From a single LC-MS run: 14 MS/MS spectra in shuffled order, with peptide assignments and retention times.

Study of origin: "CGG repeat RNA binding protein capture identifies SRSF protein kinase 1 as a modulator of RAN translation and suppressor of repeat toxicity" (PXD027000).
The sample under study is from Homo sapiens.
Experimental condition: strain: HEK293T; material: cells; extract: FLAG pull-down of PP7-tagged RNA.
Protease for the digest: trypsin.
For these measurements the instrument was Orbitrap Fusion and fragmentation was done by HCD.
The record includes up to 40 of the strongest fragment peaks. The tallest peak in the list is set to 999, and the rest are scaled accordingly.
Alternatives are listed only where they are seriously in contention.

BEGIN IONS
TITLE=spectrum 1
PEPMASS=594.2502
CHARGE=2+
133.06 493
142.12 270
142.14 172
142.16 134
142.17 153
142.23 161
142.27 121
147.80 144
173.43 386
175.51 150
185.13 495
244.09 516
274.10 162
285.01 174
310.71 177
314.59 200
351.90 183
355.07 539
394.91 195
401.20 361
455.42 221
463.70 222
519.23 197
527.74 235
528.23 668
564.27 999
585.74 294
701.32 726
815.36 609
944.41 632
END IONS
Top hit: DQENHYTDR[+10.0083] (prob. 99%)
What each peak is:
mz,ion
564.27,y4
701.32,y5
528.23,y8-NH3²⁺
944.41,y7
815.36,y6
244.09,b2
185.13,y1
401.20,y3
585.74,p-NH3²⁺
527.74,y8-H2O²⁺
463.70,y7-H2O²⁺
Recorded at 40.0 min

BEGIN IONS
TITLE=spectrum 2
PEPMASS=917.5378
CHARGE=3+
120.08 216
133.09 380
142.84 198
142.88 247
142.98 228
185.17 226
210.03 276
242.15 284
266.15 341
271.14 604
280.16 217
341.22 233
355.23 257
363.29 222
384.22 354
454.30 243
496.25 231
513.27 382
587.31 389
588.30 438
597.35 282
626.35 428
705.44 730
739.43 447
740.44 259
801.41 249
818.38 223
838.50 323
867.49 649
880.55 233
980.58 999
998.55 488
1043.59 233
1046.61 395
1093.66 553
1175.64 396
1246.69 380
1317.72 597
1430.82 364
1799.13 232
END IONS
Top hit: AAQIELLQLLVQIAAENNLGEGVIVK[+4.0251] (prob. 99%)
What each peak is:
mz,ion
980.58,b9
705.44,y7
867.49,b8
271.14,b3
1317.72,y13
1093.66,b10
739.43,b7
626.35,b6
1175.64,y11
1046.61,y10
513.27,b5
1246.69,y12
1430.82,y14
384.22,b4
242.15,internal-QI
355.23,internal-LLQ
454.30,internal-QLLV
341.22,internal-LVQ
363.29,y3
Recorded at 156.2 min

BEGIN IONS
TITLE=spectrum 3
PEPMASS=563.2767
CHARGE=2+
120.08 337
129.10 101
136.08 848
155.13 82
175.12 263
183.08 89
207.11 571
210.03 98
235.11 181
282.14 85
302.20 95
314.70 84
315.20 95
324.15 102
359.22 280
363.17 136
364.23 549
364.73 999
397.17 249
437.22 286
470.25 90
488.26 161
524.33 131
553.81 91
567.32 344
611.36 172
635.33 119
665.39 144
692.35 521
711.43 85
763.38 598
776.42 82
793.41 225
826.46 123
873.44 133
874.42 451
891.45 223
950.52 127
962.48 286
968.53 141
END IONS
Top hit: YAQAGFEGFK[+8.0142] (prob. 99%)
What each peak is:
mz,ion
136.08,immonium Y
763.38,y7
207.11,a2
692.35,y6
874.42,y8-NH3
120.08,immonium F
962.48,y9
437.22,y8-H2O²⁺
359.22,y3
891.45,y8
235.11,b2
488.26,y4
363.17,b3
873.44,y8-H2O
635.33,y5
302.20,y2
470.25,y4-H2O
155.13,y1
Recorded at 89.1 min

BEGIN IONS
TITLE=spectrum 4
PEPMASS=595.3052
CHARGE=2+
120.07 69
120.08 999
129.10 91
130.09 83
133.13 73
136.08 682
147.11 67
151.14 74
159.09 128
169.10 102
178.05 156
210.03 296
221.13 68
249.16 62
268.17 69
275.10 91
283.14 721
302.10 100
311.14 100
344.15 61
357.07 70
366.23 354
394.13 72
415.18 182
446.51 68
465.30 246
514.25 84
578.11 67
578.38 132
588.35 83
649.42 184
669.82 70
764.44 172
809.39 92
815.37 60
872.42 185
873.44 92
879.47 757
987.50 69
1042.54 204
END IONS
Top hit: FYDDAIVSQK[+4.0251] (prob. 99%)
What each peak is:
mz,ion
120.08,immonium F
879.47,y8
283.14,a2
136.08,immonium Y
366.23,y3
465.30,y4
1042.54,y9
649.42,y6
415.18,internal-DDAI
764.44,y7
578.38,y5
302.10,internal-DDA
311.14,b2
151.14,y1
133.13,y1-H2O
394.13,internal-YDD
Recorded at 88.5 min

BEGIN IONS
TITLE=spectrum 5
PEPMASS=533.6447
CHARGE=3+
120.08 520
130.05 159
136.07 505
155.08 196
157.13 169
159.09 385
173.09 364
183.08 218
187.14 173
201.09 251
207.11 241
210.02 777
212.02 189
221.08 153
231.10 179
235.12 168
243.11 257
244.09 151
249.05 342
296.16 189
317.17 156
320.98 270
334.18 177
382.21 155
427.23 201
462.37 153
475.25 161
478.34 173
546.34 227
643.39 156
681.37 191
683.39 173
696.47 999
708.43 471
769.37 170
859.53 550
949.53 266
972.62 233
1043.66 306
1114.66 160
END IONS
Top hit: EALGGQALYPHVLVK[+4.0251] (prob. 99%)
What each peak is:
mz,ion
696.47,y6
859.53,y7
136.07,immonium Y
173.09,a2
1043.66,y9
243.11,internal-GGQ
201.09,b2
972.62,y8
546.34,internal-PHVLV
183.08,b2-H2O
296.16,b3-H2O
643.39,y12²⁺
462.37,y4
Recorded at 103.9 min

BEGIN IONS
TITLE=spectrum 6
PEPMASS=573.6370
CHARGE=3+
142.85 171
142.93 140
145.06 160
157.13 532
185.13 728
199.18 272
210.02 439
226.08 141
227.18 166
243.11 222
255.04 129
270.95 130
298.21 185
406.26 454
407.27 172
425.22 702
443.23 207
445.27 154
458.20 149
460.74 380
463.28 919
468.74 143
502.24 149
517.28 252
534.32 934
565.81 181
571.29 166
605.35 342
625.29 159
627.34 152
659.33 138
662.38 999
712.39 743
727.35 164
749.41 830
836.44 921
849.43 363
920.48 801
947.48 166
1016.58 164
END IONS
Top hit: LALSQNQQSSGAAGPTGK[+4.0251] (prob. 99%)
What each peak is:
mz,ion
662.38,y8
534.32,y6
836.44,y10
463.28,y5
749.41,y9
185.13,b2
157.13,a2
406.26,y4
605.35,y7
517.28,y6-NH3
243.11,internal-QN
443.23,internal-LSQN
298.21,b3
947.48,y11-NH3
145.06,internal-SG
445.27,y5-H2O
627.34,b6
659.33,y14-NH3²⁺
Recorded at 65.5 min

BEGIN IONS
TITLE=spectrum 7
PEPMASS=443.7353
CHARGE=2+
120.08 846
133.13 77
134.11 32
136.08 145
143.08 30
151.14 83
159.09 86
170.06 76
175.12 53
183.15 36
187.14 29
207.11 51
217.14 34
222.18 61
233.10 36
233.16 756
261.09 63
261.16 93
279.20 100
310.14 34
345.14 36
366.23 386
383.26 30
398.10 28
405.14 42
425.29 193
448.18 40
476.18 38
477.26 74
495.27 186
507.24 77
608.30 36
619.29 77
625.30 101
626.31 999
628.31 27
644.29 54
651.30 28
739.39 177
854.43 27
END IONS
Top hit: FIMESGAK[+4.0251] (prob. 99%)
What each peak is:
mz,ion
626.31,y6
120.08,immonium F
233.16,a2
366.23,y4
495.27,y5
739.39,y7
279.20,y3
261.16,b2
151.14,y1
133.13,y1-H2O
477.26,y5-H2O
261.09,internal-ME
222.18,y2
405.14,internal-MESG
345.14,internal-ESGA
608.30,y6-H2O
233.10,internal-ME-CO
134.11,y1-NH3
Recorded at 69.8 min

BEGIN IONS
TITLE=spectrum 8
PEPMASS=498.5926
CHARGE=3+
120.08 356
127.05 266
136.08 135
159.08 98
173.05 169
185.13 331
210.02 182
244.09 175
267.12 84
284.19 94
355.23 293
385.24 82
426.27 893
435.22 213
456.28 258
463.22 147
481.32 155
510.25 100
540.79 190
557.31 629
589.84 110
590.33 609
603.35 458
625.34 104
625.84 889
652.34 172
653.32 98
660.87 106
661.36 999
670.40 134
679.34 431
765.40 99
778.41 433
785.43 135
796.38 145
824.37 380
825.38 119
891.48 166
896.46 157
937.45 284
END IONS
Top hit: GDAAVR[+10.0083]DELMAAVR[+10.0083] (prob. 99%)
What each peak is:
mz,ion
661.36,y12²⁺
426.27,y4
625.84,y11²⁺
557.31,y5
590.33,y10²⁺
824.37,b8
185.13,y1
355.23,y3
937.45,b9
540.79,y9²⁺
244.09,b3
173.05,b2
896.46,y8-H2O
796.38,a8
670.40,y6
510.25,internal-VR[+10.0083]DE
284.19,y2
Recorded at 101.1 min

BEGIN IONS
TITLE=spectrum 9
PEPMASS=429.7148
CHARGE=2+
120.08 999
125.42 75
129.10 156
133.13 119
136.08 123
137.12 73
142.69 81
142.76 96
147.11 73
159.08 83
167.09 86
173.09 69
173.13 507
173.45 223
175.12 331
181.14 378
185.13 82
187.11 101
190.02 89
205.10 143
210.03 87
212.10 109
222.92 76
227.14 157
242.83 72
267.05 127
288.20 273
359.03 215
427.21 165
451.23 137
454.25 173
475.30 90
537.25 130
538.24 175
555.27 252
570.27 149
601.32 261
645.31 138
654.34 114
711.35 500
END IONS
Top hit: FGVQMDR[+6.0201] (prob. 99%)
What each peak is:
mz,ion
120.08,immonium F
711.35,y6
181.14,y1
555.27,y4
538.24,y4-NH3
427.21,y3
205.10,b2
537.25,y4-H2O
654.34,y5
Recorded at 74.8 min

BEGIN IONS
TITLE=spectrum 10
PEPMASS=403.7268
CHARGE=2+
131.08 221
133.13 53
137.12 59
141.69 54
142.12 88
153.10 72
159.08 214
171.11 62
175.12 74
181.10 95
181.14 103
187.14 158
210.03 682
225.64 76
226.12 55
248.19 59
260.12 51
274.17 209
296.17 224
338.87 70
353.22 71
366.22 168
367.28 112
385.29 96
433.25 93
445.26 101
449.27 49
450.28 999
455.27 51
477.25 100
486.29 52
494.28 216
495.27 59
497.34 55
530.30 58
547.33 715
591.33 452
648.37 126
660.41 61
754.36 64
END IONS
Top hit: SATPPATR[+6.0201] (prob. 99%)
What each peak is:
mz,ion
450.28,y4
547.33,y5
131.08,a2
159.08,b2
274.17,y5²⁺
648.37,y6
181.14,y1
433.25,y4-NH3
225.64,y4²⁺
353.22,y3
530.30,y5-NH3
260.12,b3
Recorded at 40.0 min

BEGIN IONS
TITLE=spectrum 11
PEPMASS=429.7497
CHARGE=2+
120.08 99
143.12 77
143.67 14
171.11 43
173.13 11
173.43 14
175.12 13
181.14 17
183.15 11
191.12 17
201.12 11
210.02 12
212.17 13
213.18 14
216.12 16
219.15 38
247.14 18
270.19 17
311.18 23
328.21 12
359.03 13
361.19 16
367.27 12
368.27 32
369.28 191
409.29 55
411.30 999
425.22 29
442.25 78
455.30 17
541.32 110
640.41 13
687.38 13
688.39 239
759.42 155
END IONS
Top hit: VAFVNFR[+6.0201] (prob. 99%)
What each peak is:
mz,ion
688.39,y5
759.42,y6
541.32,y4
120.08,immonium F
442.25,y3
143.12,a2
171.11,b2
425.22,y3-NH3
311.18,y2-NH3
181.14,y1
361.19,internal-FVN
328.21,y2
Recorded at 100.5 min

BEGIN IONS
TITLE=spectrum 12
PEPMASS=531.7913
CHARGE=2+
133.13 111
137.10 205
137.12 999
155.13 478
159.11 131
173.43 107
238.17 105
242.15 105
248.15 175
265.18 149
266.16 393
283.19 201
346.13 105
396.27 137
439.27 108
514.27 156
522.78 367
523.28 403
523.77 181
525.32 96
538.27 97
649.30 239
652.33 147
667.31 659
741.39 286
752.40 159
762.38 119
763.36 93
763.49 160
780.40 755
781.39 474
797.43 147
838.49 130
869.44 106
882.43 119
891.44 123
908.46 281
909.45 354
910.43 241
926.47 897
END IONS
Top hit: K[+8.0142]GQSEEIQK[+8.0142] (prob. 99%)
What each peak is:
mz,ion
137.12,y1-H2O
926.47,y8
780.40,b7
667.31,b6
155.13,y1
523.28,p-NH3²⁺
266.16,y2-NH3
522.78,p-H2O²⁺
909.45,y8-NH3
741.39,y6
908.46,b8
649.30,b6-H2O
283.19,y2
752.40,a7
265.18,y2-H2O
396.27,y3
891.44,b8-NH3
762.38,b7-H2O
869.44,y7
242.15,internal-IQ
346.13,internal-SEE
538.27,b5
525.32,y4
763.36,b7-NH3
Recorded at 36.0 min

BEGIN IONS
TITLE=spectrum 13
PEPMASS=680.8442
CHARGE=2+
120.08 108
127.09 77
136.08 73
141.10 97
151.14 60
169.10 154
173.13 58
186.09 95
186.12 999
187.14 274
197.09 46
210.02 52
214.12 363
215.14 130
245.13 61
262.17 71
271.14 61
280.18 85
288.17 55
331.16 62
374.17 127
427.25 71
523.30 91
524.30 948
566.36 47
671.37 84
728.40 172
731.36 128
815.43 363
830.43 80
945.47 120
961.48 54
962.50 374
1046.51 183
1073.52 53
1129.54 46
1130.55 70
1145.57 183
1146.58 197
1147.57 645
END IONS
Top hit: NVGQFSGFPFEK[+4.0251] (prob. 99%)
What each peak is:
mz,ion
186.12,a2
524.30,y4
1147.57,y10
962.50,y8
214.12,b2
815.43,y7
728.40,y6
374.17,internal-PFE
945.47,y8-NH3
120.08,immonium F
186.09,internal-GQ
280.18,y2
671.37,y5
427.25,y3
262.17,y2-H2O
1130.55,y10-NH3
245.13,internal-FP
271.14,b3
151.14,y1
1073.52,y9-NH3
197.09,b2-NH3
Recorded at 125.8 min

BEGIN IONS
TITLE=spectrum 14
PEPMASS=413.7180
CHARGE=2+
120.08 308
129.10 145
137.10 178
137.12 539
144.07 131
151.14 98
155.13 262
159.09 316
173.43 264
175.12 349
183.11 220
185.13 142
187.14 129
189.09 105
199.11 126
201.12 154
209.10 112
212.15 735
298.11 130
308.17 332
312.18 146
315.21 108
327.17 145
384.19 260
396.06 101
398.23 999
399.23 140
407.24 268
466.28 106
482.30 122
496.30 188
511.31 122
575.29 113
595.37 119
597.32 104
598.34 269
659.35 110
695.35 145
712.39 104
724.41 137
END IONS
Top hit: GGNSIWGK[+8.0142] (prob. 99%)
What each peak is:
mz,ion
398.23,y3
212.15,y2
137.12,y1-H2O
159.09,immonium W
598.34,y5
155.13,y1
695.35,y6-NH3
298.11,b4-H2O
511.31,y4
712.39,y6
Recorded at 69.6 min